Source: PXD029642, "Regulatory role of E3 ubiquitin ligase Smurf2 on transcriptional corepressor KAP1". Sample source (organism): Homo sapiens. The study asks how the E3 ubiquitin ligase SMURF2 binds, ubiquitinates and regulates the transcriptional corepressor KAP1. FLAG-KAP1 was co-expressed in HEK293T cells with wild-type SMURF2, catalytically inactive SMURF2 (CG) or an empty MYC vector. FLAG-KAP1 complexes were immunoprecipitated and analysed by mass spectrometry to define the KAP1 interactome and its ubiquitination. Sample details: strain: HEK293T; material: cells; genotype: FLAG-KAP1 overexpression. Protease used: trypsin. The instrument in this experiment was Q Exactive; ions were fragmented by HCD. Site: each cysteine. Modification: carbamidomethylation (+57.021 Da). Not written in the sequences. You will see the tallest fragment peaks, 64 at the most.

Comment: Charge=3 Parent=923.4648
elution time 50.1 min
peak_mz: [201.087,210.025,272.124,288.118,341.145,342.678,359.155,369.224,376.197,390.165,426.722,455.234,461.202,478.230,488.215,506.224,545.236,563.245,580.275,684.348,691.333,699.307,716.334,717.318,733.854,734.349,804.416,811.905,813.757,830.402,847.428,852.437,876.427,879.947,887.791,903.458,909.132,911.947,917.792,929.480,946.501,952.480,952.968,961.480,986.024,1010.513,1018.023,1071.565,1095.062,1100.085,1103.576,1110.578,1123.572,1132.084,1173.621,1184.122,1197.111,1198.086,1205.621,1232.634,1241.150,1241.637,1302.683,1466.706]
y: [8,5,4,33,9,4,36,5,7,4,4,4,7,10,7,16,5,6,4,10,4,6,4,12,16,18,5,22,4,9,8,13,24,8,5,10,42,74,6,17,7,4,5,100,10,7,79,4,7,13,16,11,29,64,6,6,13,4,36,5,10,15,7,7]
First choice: SAEAFGK(+43.01)IVAERPGTNSTGPAPM(+15.99)APPR (confidence 0.85)
Mods: carbamylation on K7 and oxidation on M23; Chemical formula: C118H190N36O39S; Mass error: +0.5 ppm; Share of listed intensity explained: 86%; Backbone bonds with an ion: 15 of 26; Protein's organism: Homo sapiens; Precursor neutral mass: 2767.373 Da; Stretches of unproven order: S1-E3, P13-S17, P20-A21, P22-A24, P25-R27
Matched peaks: 201.087 AE internal; 272.124 AEA internal; 288.118 b3; 341.145 b4-H2O; 342.678 y6^2; 359.155 b4; 369.224 y3; 376.197 FGK(+43.01) internal; 426.722 y8^2; 455.234 y9^2; 478.230 a5; 488.215 b5-H2O; 506.224 b5; 545.236 b6-H2O; 563.245 b6; 684.348 y6; 716.334 b7-H2O; 717.318 b7-NH3; 733.854 y15^2; 734.349 b7; 811.905 y16^2; 830.402 b8-NH3; 847.428 b8; 852.437 y8; 876.427 y17^2; 879.947 b17^2; 911.947 y18^2; 917.792 prec-NH3^3; 929.480 b9-NH3; 946.501 b9; 952.480 y19-H2O^2; 952.968 y19-NH3^2; 961.480 y19^2; 986.024 y20-CH4SO^2; 1010.513 y10; 1018.023 y20^2; 1095.062 y21-NH3^2; 1100.085 y22-CH4SO^2; 1103.576 y21^2; 1123.572 y22-NH3^2; 1132.084 y22^2; 1173.621 y23-CH4SO^2; 1197.111 y23-NH3^2; 1205.621 y23^2; 1232.634 y24-NH3^2; 1241.150 y24^2; 1302.683 b12; 1466.706 y15